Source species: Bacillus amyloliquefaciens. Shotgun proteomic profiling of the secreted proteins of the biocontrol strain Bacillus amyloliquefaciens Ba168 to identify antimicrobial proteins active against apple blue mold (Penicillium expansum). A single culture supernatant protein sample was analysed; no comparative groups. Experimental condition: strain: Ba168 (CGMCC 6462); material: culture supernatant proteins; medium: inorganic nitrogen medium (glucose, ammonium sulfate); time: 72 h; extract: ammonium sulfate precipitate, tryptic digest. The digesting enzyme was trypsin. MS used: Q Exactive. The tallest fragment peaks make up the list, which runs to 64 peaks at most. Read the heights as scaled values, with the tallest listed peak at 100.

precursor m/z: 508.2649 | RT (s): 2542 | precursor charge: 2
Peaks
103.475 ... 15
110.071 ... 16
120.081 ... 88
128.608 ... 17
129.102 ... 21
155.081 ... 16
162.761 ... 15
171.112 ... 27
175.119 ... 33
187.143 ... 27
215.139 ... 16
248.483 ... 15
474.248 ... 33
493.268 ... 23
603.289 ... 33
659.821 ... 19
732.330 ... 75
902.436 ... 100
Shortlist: {"IGLEEMPAR": "99%"}
Modified residues: none | Cleavages seen: 6 of 8 | Protein: Glycine--tRNA ligase beta subunit (glyS, A0AAP7TAK8) | Measured neutral mass: 1014.515 Da | Cleavage: one end was not made by the enzyme
Assigned peaks:
* 171.11 = b2
* 175.12 = y1
* 474.25 = y4
* 603.29 = y5
* 732.33 = y6
* 902.44 = y8